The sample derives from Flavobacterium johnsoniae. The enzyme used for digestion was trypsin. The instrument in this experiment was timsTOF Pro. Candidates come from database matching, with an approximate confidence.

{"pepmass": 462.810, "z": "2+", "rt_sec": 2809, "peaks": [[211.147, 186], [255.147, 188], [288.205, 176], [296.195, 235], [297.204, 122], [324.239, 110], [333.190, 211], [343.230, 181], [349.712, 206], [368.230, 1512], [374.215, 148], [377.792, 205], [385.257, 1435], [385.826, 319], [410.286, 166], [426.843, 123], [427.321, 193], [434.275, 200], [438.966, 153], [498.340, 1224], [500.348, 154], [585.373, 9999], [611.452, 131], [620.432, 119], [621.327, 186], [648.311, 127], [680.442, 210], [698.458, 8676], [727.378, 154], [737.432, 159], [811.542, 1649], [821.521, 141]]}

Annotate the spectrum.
{"288.205": "y_2", "368.230": "y_3-NH3", "385.257": "y_3", "498.340": "y_4", "585.373": "y_5", "680.442": "y_6-H2O", "698.458": "y_6", "811.542": "y_7"}

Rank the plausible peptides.
LLISIPLR (probable, 90%)

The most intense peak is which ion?
m/z 585.373 is assigned as y_5, that is, the last 5 residues (SIPLR), charge 1+.

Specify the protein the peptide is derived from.
Methyltransferase (SAMN05444388_103433, A0A1M5LG44), residues 95 to 102 (other genes whose proteins hold it: 1).

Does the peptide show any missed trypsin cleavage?
Zero.

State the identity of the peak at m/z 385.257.
m/z 385.257 is identified as y_3, representing the last 3 residues (PLR), charge 1+.